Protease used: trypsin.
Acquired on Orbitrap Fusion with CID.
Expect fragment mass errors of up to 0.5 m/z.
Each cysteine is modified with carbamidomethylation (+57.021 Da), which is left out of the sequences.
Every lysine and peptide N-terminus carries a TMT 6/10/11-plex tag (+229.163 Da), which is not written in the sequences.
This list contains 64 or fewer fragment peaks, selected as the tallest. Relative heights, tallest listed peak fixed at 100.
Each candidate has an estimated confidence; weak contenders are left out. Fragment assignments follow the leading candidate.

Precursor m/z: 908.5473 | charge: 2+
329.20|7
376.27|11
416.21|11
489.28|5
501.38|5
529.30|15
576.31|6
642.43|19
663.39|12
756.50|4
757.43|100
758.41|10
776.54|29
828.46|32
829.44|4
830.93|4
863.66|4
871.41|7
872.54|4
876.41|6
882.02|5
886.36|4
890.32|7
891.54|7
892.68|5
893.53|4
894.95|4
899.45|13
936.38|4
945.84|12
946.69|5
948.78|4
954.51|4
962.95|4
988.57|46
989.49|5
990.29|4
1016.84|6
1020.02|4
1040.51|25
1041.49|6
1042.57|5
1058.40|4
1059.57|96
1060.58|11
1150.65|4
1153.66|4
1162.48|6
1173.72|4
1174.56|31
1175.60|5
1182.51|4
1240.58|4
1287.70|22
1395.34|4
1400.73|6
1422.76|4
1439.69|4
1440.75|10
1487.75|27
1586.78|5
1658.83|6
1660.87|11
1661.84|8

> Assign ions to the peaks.
376.27: y1 +K
489.28: y2 +L
576.31: y3 +S
663.39: y4 +S
776.54: y5 +I
988.57: y7 +PD
1059.57: y8 +A
1174.56: y9 +D
1287.70: y10 +I
1400.73: y11 +I
1487.75: y12 +S
329.20: b1 +V
416.21: b2 +S
529.30: b3 +I
642.43: b4 +I
757.43: b5 +D
828.46: b6 +A
1040.51: b8 +PD
1153.66: b9 +I
1240.58: b10 +S
1440.75: b12 +SL
1422.76: b12-H2O
501.38: a3
899.45: parent-H2O^2
758.41: b5+i
829.44: b6+i
989.49: y7+i
1060.58: y8+i
1175.60: y9+i

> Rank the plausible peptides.
VSIIDAPDISSLK
Confidence: 99%

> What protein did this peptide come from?
GTPase IMAP family member 8 (GIMAP8, Q8ND71), residues 298 to 310.